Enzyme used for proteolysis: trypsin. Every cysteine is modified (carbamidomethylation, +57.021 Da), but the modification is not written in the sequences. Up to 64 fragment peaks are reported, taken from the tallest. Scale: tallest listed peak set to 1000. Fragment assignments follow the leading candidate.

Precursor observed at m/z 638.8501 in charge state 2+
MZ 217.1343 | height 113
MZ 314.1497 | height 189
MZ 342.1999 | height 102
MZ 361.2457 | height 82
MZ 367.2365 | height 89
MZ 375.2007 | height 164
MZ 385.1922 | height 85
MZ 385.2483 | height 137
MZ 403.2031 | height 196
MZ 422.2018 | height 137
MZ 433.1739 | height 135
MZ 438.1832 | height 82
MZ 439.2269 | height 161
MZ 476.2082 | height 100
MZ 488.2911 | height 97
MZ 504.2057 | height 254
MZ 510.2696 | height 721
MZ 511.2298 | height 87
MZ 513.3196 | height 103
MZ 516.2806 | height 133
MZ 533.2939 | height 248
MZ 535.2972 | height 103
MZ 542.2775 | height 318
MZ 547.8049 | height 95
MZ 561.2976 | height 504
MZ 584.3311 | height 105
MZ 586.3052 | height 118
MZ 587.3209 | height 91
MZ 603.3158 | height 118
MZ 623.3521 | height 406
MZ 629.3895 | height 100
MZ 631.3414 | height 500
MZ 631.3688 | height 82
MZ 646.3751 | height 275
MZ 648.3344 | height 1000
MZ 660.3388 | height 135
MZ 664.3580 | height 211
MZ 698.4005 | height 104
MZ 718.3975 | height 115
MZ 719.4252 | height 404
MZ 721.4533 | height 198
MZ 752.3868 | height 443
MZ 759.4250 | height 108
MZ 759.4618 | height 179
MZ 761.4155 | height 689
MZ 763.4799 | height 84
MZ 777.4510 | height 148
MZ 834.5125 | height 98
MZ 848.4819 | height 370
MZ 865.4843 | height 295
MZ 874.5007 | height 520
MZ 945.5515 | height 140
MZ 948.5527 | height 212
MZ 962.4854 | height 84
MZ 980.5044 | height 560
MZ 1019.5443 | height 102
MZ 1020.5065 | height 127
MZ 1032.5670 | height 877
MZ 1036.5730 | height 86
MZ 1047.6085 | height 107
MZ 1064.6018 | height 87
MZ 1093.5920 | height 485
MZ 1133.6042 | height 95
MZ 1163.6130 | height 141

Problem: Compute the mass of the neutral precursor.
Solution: 1275.686 Da, from (m/z − 1.00728) × 2.

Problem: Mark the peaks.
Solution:
- 648.3344: y6
- 1032.5670: y10
- 761.4155: y7
- 874.5007: y8
- 561.2976: y5
- 403.2031: b4
- 314.1497: b3-H2O
- 1163.6130: y11
- 945.5515: y9
- 385.2483: internal-SALL
- 516.2806: b5
- 217.1343: a2
- 698.4005: b7-H2O
- 488.2911: a5
- 385.1922: b4-H2O

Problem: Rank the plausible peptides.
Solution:
  LMSALLSGLTDR - 0.99

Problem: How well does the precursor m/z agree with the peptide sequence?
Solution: The error is 0.0 ppm, given a calculated m/z of 638.8501.